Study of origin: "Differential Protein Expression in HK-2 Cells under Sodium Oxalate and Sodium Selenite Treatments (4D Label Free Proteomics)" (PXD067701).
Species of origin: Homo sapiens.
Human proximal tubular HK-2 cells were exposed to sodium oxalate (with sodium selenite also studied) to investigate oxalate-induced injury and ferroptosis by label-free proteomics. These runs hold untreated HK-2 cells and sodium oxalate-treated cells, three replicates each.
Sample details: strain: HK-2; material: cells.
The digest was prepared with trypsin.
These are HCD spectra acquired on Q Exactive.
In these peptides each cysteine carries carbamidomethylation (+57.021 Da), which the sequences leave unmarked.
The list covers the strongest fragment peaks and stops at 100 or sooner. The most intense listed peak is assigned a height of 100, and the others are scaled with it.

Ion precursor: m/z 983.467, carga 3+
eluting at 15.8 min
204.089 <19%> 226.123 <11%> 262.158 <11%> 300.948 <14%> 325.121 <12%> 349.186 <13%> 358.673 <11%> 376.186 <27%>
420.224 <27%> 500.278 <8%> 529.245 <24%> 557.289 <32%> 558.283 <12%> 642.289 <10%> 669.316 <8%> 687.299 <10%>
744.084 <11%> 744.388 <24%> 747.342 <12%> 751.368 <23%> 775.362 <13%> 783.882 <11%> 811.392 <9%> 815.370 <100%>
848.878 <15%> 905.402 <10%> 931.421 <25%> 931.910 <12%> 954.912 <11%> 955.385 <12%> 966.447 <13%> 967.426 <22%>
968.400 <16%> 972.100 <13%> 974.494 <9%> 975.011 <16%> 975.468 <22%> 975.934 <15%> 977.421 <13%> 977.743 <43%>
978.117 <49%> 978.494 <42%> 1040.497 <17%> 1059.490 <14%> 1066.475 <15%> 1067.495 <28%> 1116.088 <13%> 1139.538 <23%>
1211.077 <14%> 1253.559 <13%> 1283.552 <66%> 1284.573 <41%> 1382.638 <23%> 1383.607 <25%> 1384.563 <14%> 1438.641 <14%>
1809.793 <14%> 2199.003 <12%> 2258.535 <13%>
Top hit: RQEDGTQPQVNGQQVGCVTDGHHASSR
How sure: 90%
Other candidates: none
Modified residues: only the fixed ones | Molecular formula: C116H186N44O45S | Calculated mass: 2947.3339 Da | Share of listed intensity explained: 48% | Species: Homo sapiens
Identified fragments:
y2 262.158
y3 349.186
y7^2+ 376.186
y4 420.224
b4 529.245
y5 557.289
y12^2+ 642.289
b6 687.299
y14-NH3^2+ 747.342
y7 751.368
b14-NH3^2+ 775.362
b14^2+ 783.882
b7 815.370
y17^2+ 905.402
y26^3+ 931.421
y9 967.426
b9 1040.497
y20^2+ 1067.495
b10 1139.538
y12 1283.552
y13 1382.638
b13 1438.641
y17 1809.793